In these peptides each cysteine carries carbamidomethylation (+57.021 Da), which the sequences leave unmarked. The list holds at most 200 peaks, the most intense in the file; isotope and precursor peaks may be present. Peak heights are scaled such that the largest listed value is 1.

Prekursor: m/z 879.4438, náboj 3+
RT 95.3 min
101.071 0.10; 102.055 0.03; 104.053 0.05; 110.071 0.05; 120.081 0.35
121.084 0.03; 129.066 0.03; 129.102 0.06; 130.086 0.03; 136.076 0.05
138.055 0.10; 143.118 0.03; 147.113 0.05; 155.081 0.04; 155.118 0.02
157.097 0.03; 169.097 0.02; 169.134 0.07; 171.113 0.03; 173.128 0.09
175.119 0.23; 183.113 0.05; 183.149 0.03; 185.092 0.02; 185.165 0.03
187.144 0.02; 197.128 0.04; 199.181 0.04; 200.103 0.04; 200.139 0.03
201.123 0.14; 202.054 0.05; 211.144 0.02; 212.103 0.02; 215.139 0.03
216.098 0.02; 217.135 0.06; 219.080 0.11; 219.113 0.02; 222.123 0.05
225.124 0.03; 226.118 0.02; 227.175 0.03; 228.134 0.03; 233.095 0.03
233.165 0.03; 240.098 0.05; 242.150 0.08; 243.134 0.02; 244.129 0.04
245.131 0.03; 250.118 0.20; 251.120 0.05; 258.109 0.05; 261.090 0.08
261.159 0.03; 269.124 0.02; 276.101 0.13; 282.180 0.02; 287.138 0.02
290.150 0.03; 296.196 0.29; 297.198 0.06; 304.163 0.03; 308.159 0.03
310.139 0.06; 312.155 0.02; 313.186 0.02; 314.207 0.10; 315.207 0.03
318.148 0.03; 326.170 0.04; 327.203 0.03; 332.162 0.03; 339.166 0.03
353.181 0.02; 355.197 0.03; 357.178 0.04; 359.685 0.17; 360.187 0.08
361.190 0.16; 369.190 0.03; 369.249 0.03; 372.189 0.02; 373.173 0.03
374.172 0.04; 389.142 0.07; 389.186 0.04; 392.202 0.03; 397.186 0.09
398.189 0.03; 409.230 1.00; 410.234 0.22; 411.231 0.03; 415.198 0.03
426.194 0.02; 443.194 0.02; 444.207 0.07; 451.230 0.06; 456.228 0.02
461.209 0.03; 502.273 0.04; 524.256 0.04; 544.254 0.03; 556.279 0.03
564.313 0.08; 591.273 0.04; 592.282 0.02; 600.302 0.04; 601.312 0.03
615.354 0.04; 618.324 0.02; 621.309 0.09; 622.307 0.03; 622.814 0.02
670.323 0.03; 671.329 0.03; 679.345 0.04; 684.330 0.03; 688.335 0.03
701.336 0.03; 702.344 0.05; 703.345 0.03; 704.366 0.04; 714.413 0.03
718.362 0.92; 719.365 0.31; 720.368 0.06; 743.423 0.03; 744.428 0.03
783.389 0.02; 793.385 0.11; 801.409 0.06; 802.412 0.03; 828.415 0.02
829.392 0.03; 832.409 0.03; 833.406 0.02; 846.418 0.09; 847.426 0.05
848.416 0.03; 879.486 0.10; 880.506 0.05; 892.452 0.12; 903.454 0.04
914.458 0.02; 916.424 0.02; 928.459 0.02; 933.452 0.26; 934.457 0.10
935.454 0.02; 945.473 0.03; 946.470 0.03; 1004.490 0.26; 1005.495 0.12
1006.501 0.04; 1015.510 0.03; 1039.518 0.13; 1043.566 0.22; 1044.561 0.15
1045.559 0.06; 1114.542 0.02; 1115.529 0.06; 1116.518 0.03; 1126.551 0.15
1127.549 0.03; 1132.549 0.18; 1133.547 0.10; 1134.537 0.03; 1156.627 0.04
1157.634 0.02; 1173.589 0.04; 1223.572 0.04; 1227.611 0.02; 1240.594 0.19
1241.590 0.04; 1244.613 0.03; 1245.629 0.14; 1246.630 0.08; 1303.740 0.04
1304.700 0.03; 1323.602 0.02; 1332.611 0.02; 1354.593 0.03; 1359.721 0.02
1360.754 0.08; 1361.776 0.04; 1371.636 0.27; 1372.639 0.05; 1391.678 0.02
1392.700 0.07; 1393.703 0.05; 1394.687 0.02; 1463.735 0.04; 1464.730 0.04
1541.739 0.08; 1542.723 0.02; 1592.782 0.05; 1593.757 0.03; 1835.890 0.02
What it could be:
  LSLMEQVSGVEAFLQASQPPDPHR [99%]
Calculated mass: 2635.3064 Da
Mass error: +1.2 ppm
Explained intensity: 59%
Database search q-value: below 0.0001
Organism: Homo sapiens
Observed mass: 2635.310 Da
Peak labels:
175.119 → y1
409.230 → y3
524.256 → y4
621.309 → y5
718.362 → y6
359.685 → y6^2
846.418 → y7
933.452 → y8
1004.490 → y9
1132.549 → y10
1245.629 → y11
1392.700 → y12
1463.735 → y13
1592.782 → y14
1835.890 → y17
201.123 → b2
314.207 → b3
702.344 → b6
801.409 → b7
945.473 → b9
1173.589 → b11
1244.613 → b12
1391.678 → b13
392.202 → y3-NH3
701.336 → y6-NH3
828.415 → y7-H2O
829.392 → y7-NH3
415.198 → y7-NH3^2
916.424 → y8-NH3
1114.542 → y10-H2O
1115.529 → y10-NH3
688.335 → y12-NH3^2
183.113 → b2-H2O
296.196 → b3-H2O
556.279 → b5-H2O
173.128 → a2
129.102 → internal GV-CO
157.097 → internal GV
200.103 → internal QA
200.139 → internal QV-CO
216.098 → internal SQ
217.135 → internal LM-CO
219.113 → internal AF
226.118 → internal QP
228.134 → internal QV
233.095 → internal ME-CO
233.165 → internal FL-CO
240.098 → internal EQ-H2O
242.150 → internal LQ
244.129 → internal VSG
245.131 → internal LM
258.109 → internal EQ
261.090 → internal ME
261.159 → internal FL
310.139 → internal PPD
313.186 → internal LQA
332.162 → internal SLM
339.166 → internal EQV-H2O
357.178 → internal EQV
372.189 → internal QVSG
373.173 → internal SGVE
374.172 → internal LME
444.207 → internal EQVS
461.209 → internal SLME
544.254 → internal PPDPH
101.071 → imm(Q)
102.055 → imm(E)
104.053 → imm(M)
110.071 → imm(H)
120.081 → imm(F)
121.084 → imm(F) 13C
297.198 → b3-H2O 13C
360.187 → y6^2 13C
410.234 → y3 13C
703.345 → b6 13C
719.365 → y6 13C
720.368 → y6 13C2
802.412 → b7 13C
847.426 → y7 13C
934.457 → y8 13C
935.454 → y8 13C2
946.470 → b9 13C
1005.495 → y9 13C
1006.501 → y9 13C2
1133.547 → y10 13C
1246.630 → y11 13C
1393.703 → y12 13C
1464.730 → y13 13C

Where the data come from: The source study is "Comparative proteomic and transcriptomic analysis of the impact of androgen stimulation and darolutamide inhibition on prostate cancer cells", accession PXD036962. The analysed material came from Homo sapiens. Sample details: strain: VCaP; material: prostate cancer cell line. The protein sample was treated with trypsin for digestion. MS2 spectra: HCD, acquired on Q Exactive Plus.